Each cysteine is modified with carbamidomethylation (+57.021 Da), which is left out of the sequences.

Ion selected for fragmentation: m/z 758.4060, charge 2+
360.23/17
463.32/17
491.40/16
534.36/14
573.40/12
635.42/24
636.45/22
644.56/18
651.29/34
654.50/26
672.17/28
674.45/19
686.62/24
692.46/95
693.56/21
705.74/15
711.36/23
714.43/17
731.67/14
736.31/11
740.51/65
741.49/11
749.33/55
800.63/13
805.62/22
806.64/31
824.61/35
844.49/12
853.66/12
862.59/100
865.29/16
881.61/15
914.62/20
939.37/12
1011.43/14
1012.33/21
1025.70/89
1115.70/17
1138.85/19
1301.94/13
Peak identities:
534.36,y_5
635.42,y_6
692.46,y_7
805.62,y_8
862.59,y_9
1025.70,y_10
1138.85,y_11
1301.94,y_12
651.29,y_12²⁺
491.40,b_4
654.50,b_5
711.36,b_6
824.61,b_7
881.61,b_8
674.45,y_7-H2O
360.23,b_3-H2O
806.64,b_7-H2O
853.66,a_8
749.33,precursor-H2O²⁺
Interpretation: LTYIYGIGTSTAQK
Estimated probability: 0.99
Modifications: none
Calculated mass: 1514.7981 Da
Precursor error: -0.4 ppm
Share of listed intensity explained: 62%
Backbone bonds with an ion: 8 of 13
Protein: Small ribosomal subunit protein uS13 (rpsM, A6QJ68)
Position in protein: 19-32
Taxon: Staphylococcus aureus
Peptide ends: one end was not made by the enzyme
Order not fixed by the main ion series: L1-T2, S10-K14

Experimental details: Derived from Staphylococcus aureus subsp. aureus str. Newman. Proteolytic enzyme: trypsin. Fragmentation method: CID. The fragment scans are low resolution (about ±0.5 m/z).